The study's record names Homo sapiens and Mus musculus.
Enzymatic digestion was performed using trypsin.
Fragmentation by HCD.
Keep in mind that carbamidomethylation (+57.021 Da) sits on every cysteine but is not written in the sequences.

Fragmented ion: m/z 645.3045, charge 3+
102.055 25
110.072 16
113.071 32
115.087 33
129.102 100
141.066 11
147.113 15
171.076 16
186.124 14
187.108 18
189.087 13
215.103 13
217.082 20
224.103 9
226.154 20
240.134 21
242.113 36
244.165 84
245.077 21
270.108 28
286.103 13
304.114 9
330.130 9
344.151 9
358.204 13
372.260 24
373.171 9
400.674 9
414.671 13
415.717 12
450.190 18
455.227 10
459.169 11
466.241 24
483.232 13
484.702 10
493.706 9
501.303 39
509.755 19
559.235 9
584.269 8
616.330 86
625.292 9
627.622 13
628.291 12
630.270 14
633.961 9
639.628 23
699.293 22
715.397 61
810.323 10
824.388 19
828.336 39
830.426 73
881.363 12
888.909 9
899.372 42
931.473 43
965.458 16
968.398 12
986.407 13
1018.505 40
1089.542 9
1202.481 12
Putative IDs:
#1 R[Deamidated]EGKEDEASTDVDEKPK: 90%
PTMs: citrullination on R1 | Chemical formula: C78H128N22O35 | Calculated monoisotopic mass: 1932.8912 Da | Mass error: +0.2 ppm | Explained intensity: 78% | Cleavages seen: 12 of 16 | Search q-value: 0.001 | Protein match: Monocarboxylate transporter 1 (Slc16a1, P53986) | Neutral mass: 1932.892 Da | Residues whose order the peaks leave open: G3-E7
Fragment ions: Imm-E = 102.055, y1-H2O = 129.102, y1 = 147.113, internal ST-H2O = 171.076, internal GK = 186.124, internal DV-CO = 187.108, internal ST = 189.087, internal DV = 215.103, internal TD = 217.082, y2-H2O = 226.154, y2 = 244.165, internal ED = 245.077, b2-NH3 = 270.108, internal STD-H2O = 286.103, internal STD = 304.114, internal DVD = 330.130, y6^2 = 358.204, y3 = 372.260, internal KED = 373.171, b7-NH3^2 = 414.671, y7^2 = 415.717, b8-NH3^2 = 450.190, b4-NH3 = 455.227, internal DVDE = 459.169, y8^2 = 466.241, b9-NH3^2 = 493.706, y4 = 501.303, y9^2 = 509.755, b5-NH3 = 584.269, y5 = 616.330, prec-NH3^3 = 639.628, b6-NH3 = 699.293, y6 = 715.397, y15^2 = 824.388, b7-NH3 = 828.336, y7 = 830.426, y16^2 = 888.909, b8-NH3 = 899.372, y8 = 931.473, b9-NH3 = 986.407, y9 = 1018.505, y10 = 1089.542, b11-NH3 = 1202.481